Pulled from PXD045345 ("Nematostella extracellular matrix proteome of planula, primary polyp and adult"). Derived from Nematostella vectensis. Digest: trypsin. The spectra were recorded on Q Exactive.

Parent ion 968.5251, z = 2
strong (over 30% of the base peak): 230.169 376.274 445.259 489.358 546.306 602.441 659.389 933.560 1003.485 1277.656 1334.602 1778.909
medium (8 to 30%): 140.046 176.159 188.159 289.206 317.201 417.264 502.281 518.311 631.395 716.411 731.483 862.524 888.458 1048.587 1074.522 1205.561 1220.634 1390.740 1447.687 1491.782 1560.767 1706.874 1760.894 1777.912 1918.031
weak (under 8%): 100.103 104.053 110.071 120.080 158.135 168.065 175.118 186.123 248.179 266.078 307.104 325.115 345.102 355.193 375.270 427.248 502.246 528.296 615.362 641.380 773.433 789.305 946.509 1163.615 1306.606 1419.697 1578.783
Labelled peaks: 376.27: y1 +K(tmt) | 489.36: y2 +I | 602.44: y3 +I | 731.48: y4 +E | 862.52: y5 +M | 933.56: y6 +A | 1048.59: y7 +D | 1163.62: y8 +D | 1220.63: y9 +G | 1277.66: y10 +G | 1390.74: y11 +I | 1491.78: y12 +T | 317.20: b1 +(tmt)-S | 445.26: b2 +Q | 546.31: b3 +T | 659.39: b4 +I | 716.41: b5 +G | 773.43: b6 +G | 888.46: b7 +D | 1003.49: b8 +D | 1074.52: b9 +A | 1205.56: b10 +M | 1334.60: b11 +E | 1447.69: b12 +I | 1560.77: b13 +I | 427.25: b2-H2O | 528.30: b3-H2O | 641.38: b4-H2O | 289.21: a1 | 417.26: a2 | 518.31: a3 | 631.40: a4 | 1306.61: a11 | 1419.70: a12 | 345.10: int. GGDD | 104.05: immonium M | 230.17: whole tag
Putative peptide: (tmt)-SQTIGGDDAMEIIK(tmt)
Chance of being right: 0.99
Elemental formula: C77[13C]8H144N18[15N]2O28S; Theoretical neutral mass: 1935.0389 Da; Mass error: -1.7 ppm; Bond coverage: 13 of 13; From protein: G-protein coupled receptors family 3 profile domain-containing protein (NEMVEDRAFT_v1g198894, A7RLL8); Location: 141-154; Species: Nematostella vectensis; Precursor neutral mass: 1935.036 Da